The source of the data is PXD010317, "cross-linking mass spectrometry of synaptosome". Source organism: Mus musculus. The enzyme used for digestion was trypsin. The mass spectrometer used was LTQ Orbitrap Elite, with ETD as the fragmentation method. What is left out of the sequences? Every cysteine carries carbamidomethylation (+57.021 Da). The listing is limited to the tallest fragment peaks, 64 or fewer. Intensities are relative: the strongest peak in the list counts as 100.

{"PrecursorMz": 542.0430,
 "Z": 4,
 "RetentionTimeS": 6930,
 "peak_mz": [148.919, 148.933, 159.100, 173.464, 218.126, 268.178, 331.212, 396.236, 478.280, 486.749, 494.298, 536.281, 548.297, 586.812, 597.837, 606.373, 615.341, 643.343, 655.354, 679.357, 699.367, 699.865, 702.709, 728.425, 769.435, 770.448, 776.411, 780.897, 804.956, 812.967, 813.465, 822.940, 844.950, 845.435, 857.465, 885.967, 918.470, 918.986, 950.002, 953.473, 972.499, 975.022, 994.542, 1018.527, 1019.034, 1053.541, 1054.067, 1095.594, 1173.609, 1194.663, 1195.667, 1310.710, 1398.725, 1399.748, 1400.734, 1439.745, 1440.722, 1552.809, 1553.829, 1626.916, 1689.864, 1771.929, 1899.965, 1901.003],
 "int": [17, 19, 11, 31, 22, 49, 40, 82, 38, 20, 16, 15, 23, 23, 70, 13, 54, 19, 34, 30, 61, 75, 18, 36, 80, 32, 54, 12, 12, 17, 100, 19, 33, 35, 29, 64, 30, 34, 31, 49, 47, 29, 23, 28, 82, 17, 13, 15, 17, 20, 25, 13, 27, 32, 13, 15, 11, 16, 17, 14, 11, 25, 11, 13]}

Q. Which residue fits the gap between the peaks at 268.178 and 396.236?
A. That is a gap of 128.058, so it matches glutamine (Q) (residue mass 128.059).

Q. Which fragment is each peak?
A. {"218.126": "z2", "268.178": "c2", "331.212": "z3", "396.236": "c3", "478.280": "z4", "486.749": "z8++", "494.298": "y4", "536.281": "z9++", "548.297": "c9++", "586.812": "z10++", "597.837": "c10++", "606.373": "c5", "615.341": "z5", "655.354": "c11++", "679.357": "c17+++", "699.367": "z12++", "699.865": "z12++ iso1", "728.425": "z6", "769.435": "c6", "776.411": "c13++", "780.897": "z13++", "844.950": "c14++", "857.465": "z7", "885.967": "z15++", "918.470": "c15++", "950.002": "z16++", "972.499": "z8", "975.022": "c16++", "994.542": "c8", "1018.527": "c17++", "1095.594": "c9", "1194.663": "c10", "1195.667": "c10 iso1", "1398.725": "z12+H", "1771.929": "z15+H"}

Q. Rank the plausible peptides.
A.
1. LHQLPYQPTVDELHFLSK (prob. 0.99)

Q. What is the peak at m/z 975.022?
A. m/z 975.022, ion c16++, the first 16 residues (LHQLPYQPTVDELHFL), charge 2+.

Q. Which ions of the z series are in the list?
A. z2, z3, z4, z5, z6, z7, z8, z9, z10, z12, z13, z15 and z16.

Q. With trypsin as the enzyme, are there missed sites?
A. The peptide contains none.

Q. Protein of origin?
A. Microtubule-associated serine/threonine-protein kinase 1 (Mast1, Q9R1L5), residues 118 to 135.